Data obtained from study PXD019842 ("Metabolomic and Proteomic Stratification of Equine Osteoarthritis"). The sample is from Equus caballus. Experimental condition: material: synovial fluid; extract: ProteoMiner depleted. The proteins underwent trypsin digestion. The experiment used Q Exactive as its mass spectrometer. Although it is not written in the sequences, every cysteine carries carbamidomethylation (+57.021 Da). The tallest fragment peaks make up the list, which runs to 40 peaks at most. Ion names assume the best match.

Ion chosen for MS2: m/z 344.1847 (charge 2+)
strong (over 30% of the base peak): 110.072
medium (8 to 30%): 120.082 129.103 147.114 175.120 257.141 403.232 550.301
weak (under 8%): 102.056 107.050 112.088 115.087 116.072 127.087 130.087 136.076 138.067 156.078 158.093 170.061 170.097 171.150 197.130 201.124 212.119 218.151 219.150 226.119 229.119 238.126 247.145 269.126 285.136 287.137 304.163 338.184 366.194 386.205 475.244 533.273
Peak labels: 147.114 is y(1) +K, 403.232 is y(5), 550.301 is y(6) +F, 285.136 is b(2) +HF, 129.103 is y(1)-18, 130.087 is y(1)-17, 386.205 is y(5)-17, 533.273 is y(6)-17, 257.141 is a(2), 110.072 is immonium H, 120.082 is immonium F
Candidate sequences:
1. HFAGAGK - 0.80
2. other - 0.20